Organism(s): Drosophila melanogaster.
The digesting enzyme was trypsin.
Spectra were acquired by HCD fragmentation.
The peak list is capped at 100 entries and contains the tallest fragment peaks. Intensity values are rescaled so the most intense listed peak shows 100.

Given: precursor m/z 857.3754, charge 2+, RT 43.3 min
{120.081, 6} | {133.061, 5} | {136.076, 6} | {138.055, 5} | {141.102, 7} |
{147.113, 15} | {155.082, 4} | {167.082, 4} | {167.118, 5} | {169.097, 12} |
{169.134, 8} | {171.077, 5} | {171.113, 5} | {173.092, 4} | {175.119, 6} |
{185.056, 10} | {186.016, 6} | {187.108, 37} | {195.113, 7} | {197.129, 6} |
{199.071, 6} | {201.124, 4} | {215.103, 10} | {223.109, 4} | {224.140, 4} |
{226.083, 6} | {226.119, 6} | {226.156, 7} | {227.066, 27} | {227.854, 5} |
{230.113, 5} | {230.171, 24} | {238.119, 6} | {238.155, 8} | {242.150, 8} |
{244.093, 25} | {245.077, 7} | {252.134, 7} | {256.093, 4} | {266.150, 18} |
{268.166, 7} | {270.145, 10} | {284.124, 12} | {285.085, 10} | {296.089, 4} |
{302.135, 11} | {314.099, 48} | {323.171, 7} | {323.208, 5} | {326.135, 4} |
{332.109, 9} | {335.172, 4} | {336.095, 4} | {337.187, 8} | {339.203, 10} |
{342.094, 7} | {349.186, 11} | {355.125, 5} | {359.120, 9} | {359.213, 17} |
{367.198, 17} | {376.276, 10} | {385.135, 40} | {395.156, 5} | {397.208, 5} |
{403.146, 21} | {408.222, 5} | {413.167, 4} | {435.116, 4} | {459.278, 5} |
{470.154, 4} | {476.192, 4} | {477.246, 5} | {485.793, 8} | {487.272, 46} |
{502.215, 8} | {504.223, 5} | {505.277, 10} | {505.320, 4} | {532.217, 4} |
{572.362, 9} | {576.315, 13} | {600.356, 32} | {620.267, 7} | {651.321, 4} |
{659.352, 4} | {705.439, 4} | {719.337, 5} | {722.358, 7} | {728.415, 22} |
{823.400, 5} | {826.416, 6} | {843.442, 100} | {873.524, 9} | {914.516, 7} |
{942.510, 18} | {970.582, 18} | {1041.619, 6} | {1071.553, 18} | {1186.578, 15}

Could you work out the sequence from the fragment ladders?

Converting the precursor at m/z 857.3754 (2+) to neutral mass gives 1712.736 Da.

Reading from the N-terminal end, the b series starts at a proton (1.007):
b1 359.213: +358.206 = E with the terminal +229.16
b2 487.272: +128.059 = Q
b3 600.356: +113.084 = L/I
b4 728.415: +128.059 = Q
b5 843.442: +115.027 = D
b6 942.510: +99.068 = V
b7 1071.553: +129.043 = E
b8 1186.578: +115.025 = D
Remaining mass between the last b ion and MH+ - H2O: 509.15 = an unread stretch

From these steps alone: (tmt)-EQLQDVED[509.15]. L is written for L/I.

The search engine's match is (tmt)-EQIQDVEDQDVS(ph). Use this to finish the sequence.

- QDVS(ph): calculated 509.152, observed 509.15
The peptide's calculated mass is 1712.734 Da.

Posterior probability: 0.98
Ions assigned:
186.016 → y1
285.085 → y2
359.213 → b1
487.272 → b2
600.356 → b3
728.415 → b4
843.442 → b5
942.510 → b6
1071.553 → b7
1186.578 → b8
187.108 → y2-H3PO4
302.135 → y3-H3PO4
826.416 → b5-NH3
459.278 → a2
572.362 → a3
914.516 → a6
359.120 → internal-DQD
230.171 → whole tag